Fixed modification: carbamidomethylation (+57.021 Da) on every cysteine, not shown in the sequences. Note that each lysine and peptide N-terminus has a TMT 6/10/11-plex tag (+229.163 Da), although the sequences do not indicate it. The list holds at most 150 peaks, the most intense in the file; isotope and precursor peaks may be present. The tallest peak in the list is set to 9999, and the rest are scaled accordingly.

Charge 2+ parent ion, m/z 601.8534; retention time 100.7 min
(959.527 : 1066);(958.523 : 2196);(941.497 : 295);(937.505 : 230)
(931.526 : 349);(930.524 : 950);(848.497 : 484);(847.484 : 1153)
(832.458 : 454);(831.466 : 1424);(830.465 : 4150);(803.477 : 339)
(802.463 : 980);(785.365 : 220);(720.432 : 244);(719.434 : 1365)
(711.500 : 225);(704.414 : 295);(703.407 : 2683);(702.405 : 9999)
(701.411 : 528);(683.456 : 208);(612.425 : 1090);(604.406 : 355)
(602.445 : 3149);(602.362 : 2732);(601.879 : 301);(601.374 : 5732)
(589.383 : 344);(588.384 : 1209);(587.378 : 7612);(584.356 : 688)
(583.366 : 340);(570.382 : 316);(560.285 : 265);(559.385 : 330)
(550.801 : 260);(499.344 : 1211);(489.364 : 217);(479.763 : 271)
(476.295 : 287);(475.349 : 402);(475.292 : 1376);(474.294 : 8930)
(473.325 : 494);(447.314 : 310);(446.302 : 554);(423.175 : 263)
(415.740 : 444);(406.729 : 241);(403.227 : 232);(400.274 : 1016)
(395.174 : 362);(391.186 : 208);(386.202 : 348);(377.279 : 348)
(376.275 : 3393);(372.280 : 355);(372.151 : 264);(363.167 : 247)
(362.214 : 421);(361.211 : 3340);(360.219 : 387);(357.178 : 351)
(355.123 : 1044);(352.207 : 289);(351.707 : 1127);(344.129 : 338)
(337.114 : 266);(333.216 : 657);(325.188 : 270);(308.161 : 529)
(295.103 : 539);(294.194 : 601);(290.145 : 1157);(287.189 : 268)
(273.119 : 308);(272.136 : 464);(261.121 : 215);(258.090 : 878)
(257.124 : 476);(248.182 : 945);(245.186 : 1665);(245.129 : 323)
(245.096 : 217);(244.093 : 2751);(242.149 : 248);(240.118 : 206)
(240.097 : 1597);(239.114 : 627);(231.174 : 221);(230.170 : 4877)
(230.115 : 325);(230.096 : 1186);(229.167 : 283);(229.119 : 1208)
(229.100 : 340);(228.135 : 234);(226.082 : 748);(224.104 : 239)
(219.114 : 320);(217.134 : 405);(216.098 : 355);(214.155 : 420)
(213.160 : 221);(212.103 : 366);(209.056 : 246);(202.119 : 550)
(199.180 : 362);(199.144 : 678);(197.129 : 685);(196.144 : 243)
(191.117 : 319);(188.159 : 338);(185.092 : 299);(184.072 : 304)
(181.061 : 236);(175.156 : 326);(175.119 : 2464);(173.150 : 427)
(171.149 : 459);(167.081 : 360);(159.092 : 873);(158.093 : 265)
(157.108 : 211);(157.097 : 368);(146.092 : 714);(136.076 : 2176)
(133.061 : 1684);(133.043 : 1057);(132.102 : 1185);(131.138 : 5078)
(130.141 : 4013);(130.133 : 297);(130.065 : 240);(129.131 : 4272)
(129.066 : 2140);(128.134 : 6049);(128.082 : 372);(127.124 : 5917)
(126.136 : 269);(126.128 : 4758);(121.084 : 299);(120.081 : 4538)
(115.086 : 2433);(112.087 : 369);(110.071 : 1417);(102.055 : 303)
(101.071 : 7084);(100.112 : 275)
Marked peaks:
- 101.071: imm Q
- 126.128: tag reporter
- 126.136: tag reporter
- 127.124: tag reporter
- 128.134: tag reporter
- 129.131: tag reporter
- 130.133: tag reporter
- 130.141: tag reporter
- 131.138: tag reporter
- 132.102: y1
- 230.170: tag ion
- 231.174: tag ion+i
- 245.186: y2
- 333.216: a1
- 357.178: int(LDQ)
- 361.211: b1
- 362.214: b1+i
- 372.151: int(DQQ)
- 446.302: a2
- 474.294: b2
- 559.385: a3
- 587.378: b3
- 588.384: b3+i
- 589.383: b3+2i
- 702.405: b4
- 703.407: b4+i
- 704.414: b4+2i
- 830.465: b5
- 831.466: b5+i
- 930.524: a6
- 931.526: a6+i
- 941.497: b6-NH3
- 958.523: b6
- 959.527: b6+i
Candidates:
* MLLDQQLL - 0.99
Monoisotopic mass: 1201.6943 Da | Matched intensity: 52% | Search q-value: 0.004 | Residues whose order the peaks leave open: none

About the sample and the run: Sampled organism(s): Canis lupus. Serum proteomes of dogs were compared across four groups: healthy controls, idiopathic epilepsy with antiepileptic medication, idiopathic epilepsy without medication, and structural epilepsy. Samples were labeled with TMT six-plex and pooled with an internal standard. Recorded for this sample: material: serum. Digestion protease: trypsin. Acquired on Q Exactive.